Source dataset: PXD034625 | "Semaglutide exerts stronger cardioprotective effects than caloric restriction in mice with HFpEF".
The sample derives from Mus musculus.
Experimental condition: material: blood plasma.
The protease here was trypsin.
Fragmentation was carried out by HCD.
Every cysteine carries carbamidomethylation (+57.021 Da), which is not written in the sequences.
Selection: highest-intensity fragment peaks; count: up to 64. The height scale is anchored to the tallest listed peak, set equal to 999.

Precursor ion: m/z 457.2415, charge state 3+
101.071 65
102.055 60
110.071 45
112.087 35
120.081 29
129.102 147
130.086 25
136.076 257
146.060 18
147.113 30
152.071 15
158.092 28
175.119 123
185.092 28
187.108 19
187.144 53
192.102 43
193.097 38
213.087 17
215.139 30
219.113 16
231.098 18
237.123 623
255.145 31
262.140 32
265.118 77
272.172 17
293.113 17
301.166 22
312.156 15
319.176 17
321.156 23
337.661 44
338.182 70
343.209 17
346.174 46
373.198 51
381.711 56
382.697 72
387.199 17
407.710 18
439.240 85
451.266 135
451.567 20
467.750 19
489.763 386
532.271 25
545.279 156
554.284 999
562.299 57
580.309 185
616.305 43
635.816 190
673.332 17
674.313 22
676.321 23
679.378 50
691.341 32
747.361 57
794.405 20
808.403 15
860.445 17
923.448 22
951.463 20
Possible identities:
1. KW(kyn)KEDVELYR | fairly confident
Formula: C62H96N16O19 | Monoisotopic mass: 1368.7038 Da | Mass error: -0.8 ppm | Explained intensity: 26% | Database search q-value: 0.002 | From protein: Apolipoprotein A-I (Apoa1, Q00623) | Species: Mus musculus
Identified fragments: imm. E 102.055, imm. R-NH3 112.087, imm. Y 136.076, y1-NH3 158.092, y1 175.119, b2-H2O 301.166, b2 319.176, y2-NH3 321.156, b5-NH3++ 337.661, y2 338.182, b5++ 346.174, b6-NH3++ 387.199, y3 451.266, parent-NH3+++ 451.567, y4-H2O 562.299, y4 580.309, b5-H2O 673.332, b5-NH3 674.313, y5 679.378, b5 691.341, y6 794.405, y7 923.448